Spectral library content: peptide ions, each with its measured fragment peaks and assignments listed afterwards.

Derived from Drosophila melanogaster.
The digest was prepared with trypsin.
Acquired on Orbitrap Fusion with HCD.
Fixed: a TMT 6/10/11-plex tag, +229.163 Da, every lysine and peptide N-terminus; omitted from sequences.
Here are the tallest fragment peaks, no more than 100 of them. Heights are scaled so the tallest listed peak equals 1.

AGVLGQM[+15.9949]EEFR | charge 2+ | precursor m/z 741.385
[120.081,0.032] [Imm-F]
[158.093,0.040] [y1-17]
[175.119,0.104] [y1]
[176.160,0.010]
[186.088,0.013]
[188.160,0.018]
[190.098,0.020]
[213.087,0.014]
[230.171,0.166] [intact tag]
[269.125,0.011]
[273.213,0.064] [a1]
[301.208,0.082] [b1]
[305.161,0.056] [y2-17]
[314.205,0.011]
[322.188,0.208] [y2]
[330.234,0.010] [a2]
[342.130,0.012]
[358.229,0.092] [b2]
[376.198,0.019]
[416.193,0.014]
[419.753,0.020]
[429.303,0.118] [a3]
[451.231,0.058] [y3]
[451.753,0.011]
[457.298,0.173] [b3]
[505.241,0.012]
[542.388,0.021] [a4]
[562.263,0.017] [y4-18]
[570.382,0.132] [b4]
[580.274,0.033] [y4]
[627.404,0.072] [b5]
[630.358,0.017]
[635.280,0.010]
[644.431,0.027]
[663.311,0.021] [y5-64]
[666.369,0.159]
[666.865,0.163]
[670.446,0.016]
[673.869,0.020]
[680.384,0.019]
[700.382,0.016]
[708.886,0.017]
[709.387,1.000] [parent-64^2]
[727.468,0.061] [a6]
[732.380,0.010] [parent-18^2]
[733.875,0.038]
[755.463,0.113] [b6]
[791.370,0.011] [y6-64]
[838.500,0.039] [b7-64]
[848.392,0.073] [y7-64]
[939.549,0.015]
[961.476,0.076] [y8-64]
[967.544,0.053] [b8-64]
[1060.545,0.016] [y9-64]
[1068.591,0.022]
[1096.586,0.070] [b9-64]
[1117.566,0.083] [y10-64]
[1174.601,0.011]
[1188.604,0.058]
[1242.617,0.015]
[1243.620,0.016]
[1245.623,0.012]
[1259.641,0.070]
[1260.640,0.177]
[1262.648,0.131]
Conf.: 0.99

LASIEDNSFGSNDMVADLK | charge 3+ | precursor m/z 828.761
[120.081,0.317] [Imm-F]
[136.076,0.055]
[143.118,0.033]
[175.119,0.049]
[176.160,0.034]
[184.072,0.034] [NS-18 internal]
[202.082,0.073] [NS internal]
[203.121,0.032]
[205.097,0.034] [FG internal]
[207.113,0.033]
[213.087,0.039]
[230.077,0.128] [DN internal]
[230.170,0.539] [intact tag]
[247.075,0.029] [DM internal]
[248.181,0.133]
[292.129,0.044] [SFG internal]
[299.099,0.057] [DNS-18 internal]
[300.083,0.039]
[315.259,0.071] [a1]
[317.109,0.118] [DNS internal]
[343.254,0.190] [b1]
[356.120,0.068]
[357.104,0.047]
[361.118,0.044] [NDM internal]
[374.131,0.120] [GSND internal]
[376.276,0.828] [y1]
[412.146,0.036]
[414.292,0.187] [b2]
[417.697,0.051]
[453.215,0.070]
[473.329,0.041] [a3]
[483.313,0.053] [b3-18]
[488.734,0.039]
[489.360,0.938] [y2]
[501.324,0.332] [b3]
[504.173,0.031]
[517.245,0.039]
[521.199,0.074]
[521.275,0.138]
[530.280,0.129]
[545.756,0.031]
[556.293,0.032]
[572.299,0.030]
[572.799,0.034]
[576.392,0.088]
[581.303,0.059]
[586.413,0.093] [a4]
[596.397,0.100] [b4-18]
[604.387,0.443] [y3]
[614.408,0.390] [b4]
[617.418,0.050]
[620.291,0.066]
[631.836,0.029]
[645.305,0.063]
[645.834,0.029]
[646.335,0.036]
[657.413,0.036] [y4-18]
[675.424,1.000] [y4]
[689.476,0.059]
[714.364,0.026]
[714.864,0.033]
[715.459,0.034] [a5]
[719.330,0.054]
[731.462,0.089]
[743.451,0.410] [b5]
[758.388,0.044]
[770.389,0.050]
[774.493,0.386] [y5]
[790.878,0.036]
[834.388,0.091]
[840.468,0.027] [b6-18]
[841.426,0.027]
[858.478,0.515] [b6]
[860.502,0.083]
[875.505,0.031]
[905.425,0.059]
[905.534,0.128] [y6]
[944.527,0.038] [a7]
[972.521,0.297] [b7]
[973.588,0.061]
[976.462,0.051]
[1020.561,0.068] [y7]
[1026.506,0.060]
[1031.558,0.093] [a8]
[1033.483,0.036]
[1041.542,0.251] [b8-18]
[1059.553,0.310] [b8]
[1090.504,0.152]
[1134.603,0.039] [y8]
[1136.657,0.039]
[1137.655,0.043]
[1161.605,0.029]
[1178.626,0.051] [a9]
[1188.611,0.058] [b9-18]
[1189.610,0.059] [b9-18+i]
[1203.586,0.029]
[1206.622,0.109] [b9]
[1263.643,0.069] [b10]
[1278.657,0.050] [y10]
[1332.656,0.027] [b11-18]
Conf.: 0.99